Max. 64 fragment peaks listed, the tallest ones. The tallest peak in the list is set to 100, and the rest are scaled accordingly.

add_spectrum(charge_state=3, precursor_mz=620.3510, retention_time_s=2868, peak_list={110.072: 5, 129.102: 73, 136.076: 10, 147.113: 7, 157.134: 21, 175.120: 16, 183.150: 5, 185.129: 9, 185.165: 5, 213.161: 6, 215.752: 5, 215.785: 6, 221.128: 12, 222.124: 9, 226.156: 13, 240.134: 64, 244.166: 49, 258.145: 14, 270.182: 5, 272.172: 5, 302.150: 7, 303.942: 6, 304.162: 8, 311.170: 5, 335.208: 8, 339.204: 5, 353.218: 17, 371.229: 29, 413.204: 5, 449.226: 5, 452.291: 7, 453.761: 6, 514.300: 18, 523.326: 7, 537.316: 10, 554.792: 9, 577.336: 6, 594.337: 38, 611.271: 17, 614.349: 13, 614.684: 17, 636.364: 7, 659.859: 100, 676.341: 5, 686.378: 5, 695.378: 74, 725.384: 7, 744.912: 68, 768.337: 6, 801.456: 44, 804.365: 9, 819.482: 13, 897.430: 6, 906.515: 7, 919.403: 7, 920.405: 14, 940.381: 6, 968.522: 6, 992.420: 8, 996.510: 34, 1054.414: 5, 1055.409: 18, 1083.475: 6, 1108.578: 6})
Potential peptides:
1. EKIVAPISDSPKPPPQR, very strong
Modified residues: none
Molecular formula: C83H139N23O25
Precursor mass error: -0.0 ppm
Explained intensity: 56%
Backbone bonds with an ion: 10 of 16
Observed mass: 1858.031 Da
Residues the ladder does not order: P6-I7, S8-D9, P11-K12, P13-Q16
Labelled peaks:
659.859: y12++
695.378: y13++
744.912: y14++
240.134: b2-H2O
801.456: y15++
594.337: y5
371.229: b3
353.218: b3-H2O
614.684: p-H2O+++ iso1
175.120: y1
258.145: b2
614.349: p-H2O+++
819.482: y7
226.156: internal-PK
554.792: y10++
452.291: b4-H2O
906.515: y8
523.326: b5-H2O
1108.578: y10
453.761: y8++
213.161: internal-IV
577.336: y16+++
185.165: internal-IV-CO
686.378: y13-H2O++
413.204: internal-PISD

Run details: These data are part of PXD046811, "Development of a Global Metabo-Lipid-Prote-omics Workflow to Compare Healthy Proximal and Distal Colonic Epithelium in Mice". Sample from Mus musculus. Sample conditions: genotype: wild type; health: healthy. Proteolytic enzyme: trypsin. Acquisition details: instrument Q Exactive HF-X, fragmentation HCD.